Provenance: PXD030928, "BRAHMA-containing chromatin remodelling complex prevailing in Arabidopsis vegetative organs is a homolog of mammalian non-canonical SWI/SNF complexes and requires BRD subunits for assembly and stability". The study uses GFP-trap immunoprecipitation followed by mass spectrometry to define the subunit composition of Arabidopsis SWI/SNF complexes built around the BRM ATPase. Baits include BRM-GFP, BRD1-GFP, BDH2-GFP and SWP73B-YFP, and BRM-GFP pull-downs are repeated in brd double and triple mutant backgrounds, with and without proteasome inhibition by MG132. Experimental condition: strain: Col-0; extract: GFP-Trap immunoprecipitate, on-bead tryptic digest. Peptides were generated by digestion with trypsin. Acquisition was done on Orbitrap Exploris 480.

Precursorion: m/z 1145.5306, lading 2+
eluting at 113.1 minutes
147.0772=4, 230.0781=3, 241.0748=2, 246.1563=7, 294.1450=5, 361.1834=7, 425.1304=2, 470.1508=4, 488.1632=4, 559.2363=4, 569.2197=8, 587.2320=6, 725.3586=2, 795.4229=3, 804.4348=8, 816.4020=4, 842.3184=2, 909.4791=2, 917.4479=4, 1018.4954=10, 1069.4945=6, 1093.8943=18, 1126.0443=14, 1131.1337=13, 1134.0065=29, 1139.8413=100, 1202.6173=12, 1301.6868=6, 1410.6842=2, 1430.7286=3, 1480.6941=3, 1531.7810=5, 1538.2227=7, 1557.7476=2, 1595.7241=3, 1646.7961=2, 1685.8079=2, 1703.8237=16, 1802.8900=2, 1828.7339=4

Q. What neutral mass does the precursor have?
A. Multiplying (m/z − 1.00728) by 2 gives a neutral mass of 2289.047 Da.

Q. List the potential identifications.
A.
1) EEDNVGDTEVALTTGHSQLFQ (prob. 99%)

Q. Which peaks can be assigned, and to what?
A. 1703.82 -> y16 | 1202.62 -> y11 | 1018.50 -> y9 | 569.22 -> b5-H2O | 587.23 -> b5 | 1301.69 -> y12 | 294.15 -> y2 | 1531.78 -> y14 | 917.45 -> y8 | 816.40 -> y7 | 147.08 -> y1 | 488.16 -> b4 | 470.15 -> b4-H2O | 559.24 -> a5 | 1430.73 -> y13 | 1646.80 -> y15 | 1802.89 -> y17 | 1685.81 -> y16-H2O | 842.32 -> b8-H2O

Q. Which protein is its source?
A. ATP-dependent helicase BRM (BRM, Q6EVK6), residues 553 to 573 (shared; other genes: 3).

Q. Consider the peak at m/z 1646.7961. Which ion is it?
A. The annotation at m/z 1646.7961 is y15, which stands for the last 15 residues (DTEVALTTGHSQLFQ), charge 1+.

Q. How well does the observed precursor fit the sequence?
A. The m/z should be 1145.5271 in theory, so the error is +3.0 ppm.

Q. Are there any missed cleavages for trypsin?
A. None present.